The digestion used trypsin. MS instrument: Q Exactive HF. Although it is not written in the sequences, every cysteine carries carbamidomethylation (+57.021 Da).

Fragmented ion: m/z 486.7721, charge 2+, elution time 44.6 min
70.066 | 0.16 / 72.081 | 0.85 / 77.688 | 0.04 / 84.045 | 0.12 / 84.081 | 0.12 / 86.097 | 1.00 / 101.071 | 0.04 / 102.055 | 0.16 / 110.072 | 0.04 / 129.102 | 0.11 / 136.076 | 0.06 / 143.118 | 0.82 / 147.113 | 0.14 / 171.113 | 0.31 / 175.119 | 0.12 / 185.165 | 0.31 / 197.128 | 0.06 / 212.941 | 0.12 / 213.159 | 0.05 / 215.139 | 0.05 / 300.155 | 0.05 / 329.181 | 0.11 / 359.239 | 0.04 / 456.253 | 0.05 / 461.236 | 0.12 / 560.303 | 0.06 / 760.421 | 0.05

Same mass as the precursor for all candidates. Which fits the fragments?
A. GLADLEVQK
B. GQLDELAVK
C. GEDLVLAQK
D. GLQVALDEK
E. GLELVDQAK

E. Count of matched b and y ions: 2 for A, 1 for B, 1 for C, 2 for D and 5 for E.

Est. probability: 99%
Peak annotations: y1 +K = 147.113, y4 +DQA = 461.236, y5 +V = 560.303, b2 +GL = 171.113, b3 +E = 300.155, y1-H2O = 129.102, y3-NH3 = 329.181, a2 = 143.118, int(LV-CO) = 185.165, int(LV) = 213.159, immonium V = 72.081, immonium E-H2O = 84.045, immonium K-NH3 = 84.081, immonium L/I = 86.097, immonium Q = 101.071, immonium E = 102.055